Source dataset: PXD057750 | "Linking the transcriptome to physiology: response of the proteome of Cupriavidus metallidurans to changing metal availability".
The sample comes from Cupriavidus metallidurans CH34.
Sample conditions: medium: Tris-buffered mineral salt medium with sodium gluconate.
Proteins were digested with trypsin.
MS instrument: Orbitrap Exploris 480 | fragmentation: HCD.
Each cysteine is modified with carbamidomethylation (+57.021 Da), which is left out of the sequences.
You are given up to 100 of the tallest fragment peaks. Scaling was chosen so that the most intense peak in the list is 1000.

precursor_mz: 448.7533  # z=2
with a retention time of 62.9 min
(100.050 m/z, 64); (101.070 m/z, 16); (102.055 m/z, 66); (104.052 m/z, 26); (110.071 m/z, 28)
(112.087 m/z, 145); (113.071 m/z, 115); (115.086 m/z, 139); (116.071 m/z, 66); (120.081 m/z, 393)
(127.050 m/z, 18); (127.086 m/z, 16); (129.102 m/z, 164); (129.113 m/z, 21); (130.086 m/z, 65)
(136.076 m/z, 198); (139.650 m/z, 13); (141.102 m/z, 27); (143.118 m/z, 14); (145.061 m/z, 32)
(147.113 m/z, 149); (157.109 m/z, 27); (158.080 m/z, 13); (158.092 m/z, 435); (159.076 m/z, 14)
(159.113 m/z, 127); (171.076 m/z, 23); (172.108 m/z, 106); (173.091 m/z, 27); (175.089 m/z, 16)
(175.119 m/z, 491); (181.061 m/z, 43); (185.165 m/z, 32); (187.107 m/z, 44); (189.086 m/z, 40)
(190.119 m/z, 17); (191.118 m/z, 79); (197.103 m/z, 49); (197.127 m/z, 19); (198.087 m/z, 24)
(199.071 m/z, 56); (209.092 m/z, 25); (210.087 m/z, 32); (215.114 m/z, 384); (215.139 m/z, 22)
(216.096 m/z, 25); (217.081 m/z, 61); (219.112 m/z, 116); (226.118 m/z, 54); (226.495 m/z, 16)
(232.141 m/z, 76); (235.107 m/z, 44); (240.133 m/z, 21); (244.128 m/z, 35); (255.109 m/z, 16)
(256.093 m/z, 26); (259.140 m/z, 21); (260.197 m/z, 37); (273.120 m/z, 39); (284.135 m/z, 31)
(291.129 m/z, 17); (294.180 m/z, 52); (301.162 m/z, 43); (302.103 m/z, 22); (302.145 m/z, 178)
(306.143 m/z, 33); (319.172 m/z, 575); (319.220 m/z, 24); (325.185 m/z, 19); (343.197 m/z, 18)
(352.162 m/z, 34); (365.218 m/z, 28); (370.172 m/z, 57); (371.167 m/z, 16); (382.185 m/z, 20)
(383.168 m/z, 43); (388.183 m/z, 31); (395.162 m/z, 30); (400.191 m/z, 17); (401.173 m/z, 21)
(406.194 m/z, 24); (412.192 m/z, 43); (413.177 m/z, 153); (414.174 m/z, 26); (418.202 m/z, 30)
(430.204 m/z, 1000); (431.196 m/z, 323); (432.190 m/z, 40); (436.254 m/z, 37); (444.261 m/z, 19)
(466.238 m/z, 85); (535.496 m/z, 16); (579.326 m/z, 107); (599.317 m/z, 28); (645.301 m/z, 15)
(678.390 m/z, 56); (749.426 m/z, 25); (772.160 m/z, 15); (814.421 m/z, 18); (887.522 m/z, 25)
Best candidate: FAVIAYGR
Assignment confidence: high
Modifications: none | Calculated monoisotopic mass: 895.4916 Da | Share of listed intensity explained: 33% | Bond coverage: 6 of 7 | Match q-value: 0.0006 | Protein match: Bifunctional glutamine synthetase adenylyltransferase/adenylyl-removing enzyme (glnE, Q1LPP6) | Position in protein: 754-761 | Protein's organism: Cupriavidus metallidurans | Residues whose order the peaks leave open: A5-Y6
Fragment matches: {"Imm-R-NH3": 112.087, "Imm-F": 120.081, "Imm-R": 129.113, "Imm-Y": 136.076, "y1-H2O": 157.109, "y1-NH3": 158.092, "y1": 175.119, "a2": 191.118, "y2-NH3": 215.114, "b2": 219.112, "y2": 232.141, "y4": 466.238, "y5": 579.326, "y6": 678.390, "y7": 749.426}